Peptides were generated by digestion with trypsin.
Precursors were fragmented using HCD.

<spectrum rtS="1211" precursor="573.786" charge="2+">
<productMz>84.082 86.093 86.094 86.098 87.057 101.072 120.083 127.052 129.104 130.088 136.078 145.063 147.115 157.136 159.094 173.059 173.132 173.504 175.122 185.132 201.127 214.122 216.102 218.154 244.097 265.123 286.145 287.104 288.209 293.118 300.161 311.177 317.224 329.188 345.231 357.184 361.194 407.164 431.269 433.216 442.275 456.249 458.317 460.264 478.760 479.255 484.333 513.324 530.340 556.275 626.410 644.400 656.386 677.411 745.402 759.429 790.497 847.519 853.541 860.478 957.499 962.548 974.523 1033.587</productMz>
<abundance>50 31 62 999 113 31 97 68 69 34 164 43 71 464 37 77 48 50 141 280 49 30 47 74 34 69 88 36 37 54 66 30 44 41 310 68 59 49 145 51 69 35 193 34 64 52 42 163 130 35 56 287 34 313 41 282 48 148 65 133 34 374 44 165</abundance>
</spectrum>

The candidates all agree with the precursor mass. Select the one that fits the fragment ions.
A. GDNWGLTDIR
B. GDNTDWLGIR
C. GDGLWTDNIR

Select B (GDNTDWLGIR).

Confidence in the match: high
Matched peaks:
86.10	imm L/I
345.23	y(3)
644.40	y(5)
759.43	y(6)
458.32	y(4)
175.12	y(1)
860.48	y(7)
87.06	imm N
173.06	b(2)
478.76	y(8)-H2O++
479.26	y(8)-NH3++
974.52	y(8)
145.06	a(2)
159.09	imm W
288.21	y(2)
287.10	b(3)
957.50	y(8)-NH3
Likely interfering peptide: YENLLPQLR, charge 2, m/z 573.33; its peaks: b(2) 293.12, b(3) 407.16, y(4) 513.32, y(5) 626.41, y(7) 853.54